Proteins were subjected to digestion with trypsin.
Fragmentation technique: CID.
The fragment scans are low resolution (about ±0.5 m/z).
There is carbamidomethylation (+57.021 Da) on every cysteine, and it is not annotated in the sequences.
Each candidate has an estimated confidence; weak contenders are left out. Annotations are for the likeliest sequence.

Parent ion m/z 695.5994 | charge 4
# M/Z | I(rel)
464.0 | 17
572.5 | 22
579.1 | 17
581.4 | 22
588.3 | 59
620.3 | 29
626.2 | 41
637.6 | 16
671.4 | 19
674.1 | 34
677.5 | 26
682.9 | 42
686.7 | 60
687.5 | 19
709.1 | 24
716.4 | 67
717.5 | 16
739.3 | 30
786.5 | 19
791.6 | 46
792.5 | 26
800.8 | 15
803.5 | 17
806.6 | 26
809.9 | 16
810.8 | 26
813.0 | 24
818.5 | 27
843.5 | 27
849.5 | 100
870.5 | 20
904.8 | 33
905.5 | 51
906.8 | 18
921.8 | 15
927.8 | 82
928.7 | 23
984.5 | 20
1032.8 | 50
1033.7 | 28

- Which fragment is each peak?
  791.6 is y7, 904.8 is y8, 581.4 is y10(2+), 682.9 is y12(2+), 739.3 is y13(2+), 927.8 is y16(2+), 1032.8 is y18(2+), 849.5 is y22(3+), 716.4 is b6, 464.0 is b8(2+), 579.1 is b10(2+), 709.1 is b12(2+), 809.9 is b14(2+), 626.2 is b16(3+), 572.5 is y5-H2O, 717.5 is b6 isotope, 792.5 is y7 isotope

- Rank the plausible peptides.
  * SFKESHPLDDFISDKELSNTTIQK (confidence 99%)

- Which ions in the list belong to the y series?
  y7, y8, y10, y12, y13, y16, y18 and y22.

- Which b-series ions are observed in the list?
  b6, b8, b10, b12, b14 and b16.

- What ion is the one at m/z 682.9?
  For m/z 682.9, the assignment is y12(2+): the last 12 residues (SDKELSNTTIQK), charge 2+.